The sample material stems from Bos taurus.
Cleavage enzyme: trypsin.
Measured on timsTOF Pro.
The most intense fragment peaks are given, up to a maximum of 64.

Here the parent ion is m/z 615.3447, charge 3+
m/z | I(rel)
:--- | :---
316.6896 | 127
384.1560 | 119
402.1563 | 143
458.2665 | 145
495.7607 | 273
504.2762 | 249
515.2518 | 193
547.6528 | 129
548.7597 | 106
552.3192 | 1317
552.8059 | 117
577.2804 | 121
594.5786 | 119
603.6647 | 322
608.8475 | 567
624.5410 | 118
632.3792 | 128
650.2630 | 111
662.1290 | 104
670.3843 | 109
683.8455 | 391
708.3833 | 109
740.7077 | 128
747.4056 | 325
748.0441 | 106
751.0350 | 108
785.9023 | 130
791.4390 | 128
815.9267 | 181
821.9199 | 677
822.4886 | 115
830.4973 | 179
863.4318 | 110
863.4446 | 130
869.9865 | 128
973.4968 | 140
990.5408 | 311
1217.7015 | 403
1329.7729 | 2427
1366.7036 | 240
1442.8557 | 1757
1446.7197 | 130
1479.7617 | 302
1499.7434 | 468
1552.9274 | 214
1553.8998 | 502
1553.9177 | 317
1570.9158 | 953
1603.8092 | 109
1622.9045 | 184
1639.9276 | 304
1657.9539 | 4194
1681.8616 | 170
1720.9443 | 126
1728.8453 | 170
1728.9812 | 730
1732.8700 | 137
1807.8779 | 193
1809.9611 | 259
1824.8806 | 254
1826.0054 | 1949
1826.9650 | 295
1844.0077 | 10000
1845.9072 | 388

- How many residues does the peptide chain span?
  16 residues long.

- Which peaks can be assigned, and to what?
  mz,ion
316.6896,y5^2
384.1560,b4-18
402.1563,b4
495.7607,y8^2
504.2762,y4
515.2518,b5
608.8475,y10^2
632.3792,y5
747.4056,y6
973.4968,y8-17
1329.7729,y11
1442.8557,y12
1552.9274,y13-18
1553.8998,y13-17
1553.9177,y13-18+i
1570.9158,y13
1639.9276,y14-18
1657.9539,y14
1728.9812,y15
1844.0077,precursor

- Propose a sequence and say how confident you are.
  DASQILILKDDKTVER
Assignment confidence: 0.99
Other candidates: n/a

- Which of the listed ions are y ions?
  y4, y5, y6, y8, y10, y11, y12, y13, y14 and y15.

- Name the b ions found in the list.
  b4 and b5.

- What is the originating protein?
  Multidrug resistance-associated protein 4 (LOC521568, A0A3Q1LXZ2), residues 596 to 611; the same sequence is also encoded elsewhere (other genes: 1).